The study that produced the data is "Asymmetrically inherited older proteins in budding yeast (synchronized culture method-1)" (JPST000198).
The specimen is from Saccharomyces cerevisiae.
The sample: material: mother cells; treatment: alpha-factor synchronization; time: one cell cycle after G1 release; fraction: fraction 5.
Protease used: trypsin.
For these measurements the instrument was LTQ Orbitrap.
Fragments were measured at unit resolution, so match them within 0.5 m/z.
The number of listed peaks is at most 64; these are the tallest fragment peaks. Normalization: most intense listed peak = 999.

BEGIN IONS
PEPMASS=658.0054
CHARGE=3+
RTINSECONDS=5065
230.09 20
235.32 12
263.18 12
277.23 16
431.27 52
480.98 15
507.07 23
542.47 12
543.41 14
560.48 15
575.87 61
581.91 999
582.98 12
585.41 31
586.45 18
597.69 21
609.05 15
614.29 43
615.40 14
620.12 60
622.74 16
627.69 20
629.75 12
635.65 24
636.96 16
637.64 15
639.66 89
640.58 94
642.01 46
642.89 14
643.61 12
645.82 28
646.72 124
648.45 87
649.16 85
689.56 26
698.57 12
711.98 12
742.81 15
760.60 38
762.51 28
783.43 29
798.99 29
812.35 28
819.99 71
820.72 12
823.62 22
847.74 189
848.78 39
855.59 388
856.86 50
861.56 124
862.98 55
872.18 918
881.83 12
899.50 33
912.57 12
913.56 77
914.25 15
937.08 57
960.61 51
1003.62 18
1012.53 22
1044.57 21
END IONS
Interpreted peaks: y7 2+ = 431.27, b9 2+ = 507.07, y15 3+ = 581.91, y5 = 689.56, y6 = 760.60, y14 2+ = 823.62, y7 = 861.56, y15 2+ = 872.18, b8 = 899.50, b16 2+ = 913.56, y8 = 960.61, b9 = 1012.53
Proposed sequence: NDPSLDKEIVTAEHYLK 99%
Mods: none
Chemical formula: C87H138N22O30
Mass error: -0.3 ppm
Backbone bonds with an ion: 8 of 16
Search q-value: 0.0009
Source protein: Rho-type GTPase-activating protein 1 (RGA1, P39083)
Position in protein: 597-613
Organism: Saccharomyces cerevisiae
Residues whose order the peaks leave open: N1-D2, S4-E8, E13-L16